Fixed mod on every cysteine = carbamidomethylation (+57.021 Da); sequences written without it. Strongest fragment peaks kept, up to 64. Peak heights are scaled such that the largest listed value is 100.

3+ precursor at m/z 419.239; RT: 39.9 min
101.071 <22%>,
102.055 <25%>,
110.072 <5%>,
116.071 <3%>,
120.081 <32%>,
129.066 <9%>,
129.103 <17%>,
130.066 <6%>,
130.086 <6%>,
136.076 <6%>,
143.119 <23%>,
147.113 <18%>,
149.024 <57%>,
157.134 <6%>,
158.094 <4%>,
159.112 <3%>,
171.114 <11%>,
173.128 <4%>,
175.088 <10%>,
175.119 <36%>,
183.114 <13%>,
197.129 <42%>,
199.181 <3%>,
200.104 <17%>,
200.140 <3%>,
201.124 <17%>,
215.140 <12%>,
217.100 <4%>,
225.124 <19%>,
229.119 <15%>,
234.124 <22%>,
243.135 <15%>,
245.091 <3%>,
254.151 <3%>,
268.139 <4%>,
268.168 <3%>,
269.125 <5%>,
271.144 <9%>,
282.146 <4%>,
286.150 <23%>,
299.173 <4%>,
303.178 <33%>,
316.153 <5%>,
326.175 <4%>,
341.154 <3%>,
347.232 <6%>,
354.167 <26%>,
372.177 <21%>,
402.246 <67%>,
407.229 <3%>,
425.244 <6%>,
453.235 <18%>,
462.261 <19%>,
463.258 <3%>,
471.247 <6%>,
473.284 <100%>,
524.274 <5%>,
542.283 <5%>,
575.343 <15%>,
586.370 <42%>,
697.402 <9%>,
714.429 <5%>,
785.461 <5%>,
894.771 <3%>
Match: ELEVAQLAVQR
Certainty: firm, 99%
Mods: none; Calculated monoisotopic mass: 1254.6932 Da; Matched intensity: 61%; Backbone bonds with an ion: 9 of 10; Species: Sordaria macrospora; Neutral mass: 1254.695 Da
Fragment matches: 473.284 y4 | 402.246 y3 | 586.370 y5 | 175.119 y1 | 303.178 y2 | 354.167 b3-H2O | 102.055 a1 | 286.150 y2-NH3 | 143.119 int VA-CO | 101.071 immonium Q | 372.177 b3 | 225.124 b2-H2O | 453.235 b4-H2O | 200.104 int AQ | 201.124 int EV-CO | 243.135 b2 | 229.119 int EV | 215.140 a2 | 171.114 int VA | 697.402 y6-NH3 | 471.247 b4 | 785.461 y7 | 542.283 b5 | 714.429 y6 | 524.274 b5-H2O | 158.094 y1-NH3 | 299.173 int VAQ

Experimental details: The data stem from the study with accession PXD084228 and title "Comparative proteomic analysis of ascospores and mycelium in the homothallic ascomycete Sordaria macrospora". Sampled organism(s): Sordaria macrospora. Conditions of this sample: genotype: wild type; medium: SWG medium. The digesting enzyme was trypsin. How were the spectra acquired? On Q Exactive HF, using HCD.